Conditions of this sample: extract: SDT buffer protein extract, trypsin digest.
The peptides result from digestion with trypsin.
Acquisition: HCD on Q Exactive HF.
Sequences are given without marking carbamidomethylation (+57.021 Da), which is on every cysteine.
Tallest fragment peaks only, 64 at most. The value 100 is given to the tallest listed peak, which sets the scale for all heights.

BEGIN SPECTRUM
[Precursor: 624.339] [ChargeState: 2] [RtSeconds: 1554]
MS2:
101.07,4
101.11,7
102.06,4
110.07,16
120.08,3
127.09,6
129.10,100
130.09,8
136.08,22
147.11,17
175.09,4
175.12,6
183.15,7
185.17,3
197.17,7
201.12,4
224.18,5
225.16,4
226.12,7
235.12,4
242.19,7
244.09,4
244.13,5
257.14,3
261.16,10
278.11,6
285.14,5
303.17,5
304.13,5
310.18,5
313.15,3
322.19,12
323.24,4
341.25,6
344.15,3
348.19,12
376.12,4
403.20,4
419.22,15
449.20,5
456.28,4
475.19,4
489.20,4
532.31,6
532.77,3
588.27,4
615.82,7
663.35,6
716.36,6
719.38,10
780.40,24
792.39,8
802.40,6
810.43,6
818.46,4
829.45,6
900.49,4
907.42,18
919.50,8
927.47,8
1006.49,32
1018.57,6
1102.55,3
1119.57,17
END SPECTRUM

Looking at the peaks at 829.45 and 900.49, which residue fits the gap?
Gap of 71.04 observed, consistent with residue mass 71.04 for alanine (A).

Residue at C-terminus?
Lysine (K)

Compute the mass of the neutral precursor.
Evaluating 2 × (m/z − 1.00728) gives 1246.663 Da.

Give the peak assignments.
147.11: y1 +K
261.16: y2 +N
348.19: y3 +S
419.22: y4 +A
532.31: y5 +I
663.35: y6 +M
792.39: y7 +E
907.42: y8 +D
1006.49: y9 +V
1119.57: y10 +L
242.19: b2 +KL
341.25: b3 +V
456.28: b4 +D
716.36: b6 +EM
829.45: b7 +I
900.49: b8 +A
129.10: y1-H2O
130.09: y1-NH3
244.13: y2-NH3
1102.55: y10-NH3
224.18: b2-H2O
225.16: b2-NH3
323.24: b3-H2O
101.11: a1
615.82: prec-NH3++
344.15: int. VDE
376.12: int. DEM
403.20: int. MIAS
475.19: int. VDEM
489.20: int. DEMI
102.06: immonium E

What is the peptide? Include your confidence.
KLVDEMIASNK (high)